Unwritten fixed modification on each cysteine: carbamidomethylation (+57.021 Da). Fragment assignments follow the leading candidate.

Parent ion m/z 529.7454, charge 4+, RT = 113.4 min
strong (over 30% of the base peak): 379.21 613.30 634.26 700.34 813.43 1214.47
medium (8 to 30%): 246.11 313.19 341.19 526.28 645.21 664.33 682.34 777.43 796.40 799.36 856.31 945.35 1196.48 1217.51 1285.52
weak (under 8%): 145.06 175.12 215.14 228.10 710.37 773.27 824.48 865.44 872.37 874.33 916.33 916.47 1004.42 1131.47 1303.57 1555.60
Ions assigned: y(6) = 700.34, y(5) = 613.30, y(3) = 379.21, b(11)-H2O = 1214.47, y(7) = 813.43, y(4) = 526.28, b(12)-H2O = 1285.52, b(3) = 246.11, y(6)-H2O = 682.34, y(7)-NH3 = 796.40, b(8) = 872.37, b(2) = 145.06, internal TI = 215.14, b(3)-H2O = 228.10, b(10) = 1131.47
Leading candidate: SGTISCHEMQTALSSFGFR [99%]
Modifications: only the fixed ones | Formula: C89H138N26O30S2 | Calculated mass: 2114.9514 Da | Precursor error: +0.5 ppm | Intensity explained: 64% | Protein: Programmed cell death protein 6 (D915_000927, A0A4E0S2T2) | Taxon: Fasciola hepatica | Order taken from the database: S1-G2, I4-E8, M9-Q10, T11-A12, G17-R19

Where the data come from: Species: Fasciola hepatica. Extracellular vesicles from 5 h adult worm excretory-secretory culture, concentrated by gravity flow dialysis (1000 kDa) and 0.2 µm filtered; in-solution trypsin digestion, C18 stage tip, nanoLC-ESI-MS/MS on Orbitrap Fusion, Mascot/Scaffold search. Conditions of this sample: material: extracellular vesicles from excretory-secretory products; time: adult stage, 5 h culture; extract: gravity flow dialysis isolation. The proteins underwent trypsin digestion.